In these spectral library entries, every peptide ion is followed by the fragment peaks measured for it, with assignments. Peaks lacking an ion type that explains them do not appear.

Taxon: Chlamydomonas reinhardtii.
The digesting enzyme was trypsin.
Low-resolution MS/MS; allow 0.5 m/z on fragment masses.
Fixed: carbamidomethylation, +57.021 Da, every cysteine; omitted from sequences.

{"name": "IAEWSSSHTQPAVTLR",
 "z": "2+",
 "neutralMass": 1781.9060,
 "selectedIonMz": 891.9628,
 "msms": {"389.24": [16.2, "y3"], "656.44": [100.0, "y6"], "657.53": [23.4, "y6 M+1"], "735.56": [39.8, "y13^2"], "743.35": [73.6, "b7-H2O"], "784.50": [26.6, "y7"], "835.53": [22.3, "y15^2"], "883.14": [79.6, "precursor-H2O^2"], "885.60": [23.6, "y8"], "999.47": [20.6, "b9"], "1022.58": [30.4, "y9"], "1023.68": [12.1, "y9 M+1"], "1109.61": [43.1, "y10"], "1110.64": [23.8, "y10 M+1"], "1127.55": [45.5, "b10"], "1128.54": [16.8, "b10 M+1"], "1196.69": [24.6, "y11"], "1197.66": [18.7, "y11 M+1"], "1283.80": [24.9, "y12"], "1284.67": [12.7, "y12 M+1"], "1394.77": [17.9, "b13"]}}
ID confidence: 99%

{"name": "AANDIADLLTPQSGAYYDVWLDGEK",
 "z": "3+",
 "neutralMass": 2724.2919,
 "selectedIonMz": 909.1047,
 "msms": {"333.18": [4.5, "y3"], "448.21": [6.9, "y4"], "485.27": [2.7, "b5"], "561.32": [6.8, "y5"], "644.56": [3.8, "y10^2"], "747.45": [17.4, "y6"], "748.45": [6.8, "y6 M+1"], "766.42": [4.1, "b8-H2O"], "767.47": [7.0, "b8-NH3"], "784.48": [11.0, "b8"], "785.46": [3.5, "b8 M+1"], "846.58": [7.3, "y7"], "847.59": [3.3, "y7 M+1"], "864.68": [100.0, "y15^2"], "879.55": [10.0, "b9-H2O"], "880.54": [23.3, "b9-NH3"], "881.51": [9.2, "b9-NH3 M+1"], "897.54": [40.6, "b9"], "898.54": [9.5, "b9 M+1"], "915.20": [6.9, "y16^2"], "961.55": [13.8, "y8"], "962.60": [8.4, "y8 M+1"], "971.75": [25.3, "y17^2"], "980.57": [9.9, "b10-H2O"], "990.17": [3.6, "b19^2"], "998.67": [28.7, "b10"], "999.64": [11.0, "b10 M+1"], "1028.23": [14.7, "y18^2"], "1085.83": [7.4, "y19^2"], "1121.34": [11.5, "y20^2"], "1124.64": [19.0, "y9"], "1125.62": [10.1, "y9 M+1"], "1139.82": [5.1, "b21^2"], "1287.70": [11.0, "y10"], "1288.72": [6.9, "y10 M+1"], "1358.75": [3.0, "y11"], "1415.74": [5.3, "y12"], "1438.83": [2.8, "b15"], "1502.83": [5.1, "y13"], "1503.79": [3.2, "y13 M+1"]}}
ID confidence: 99%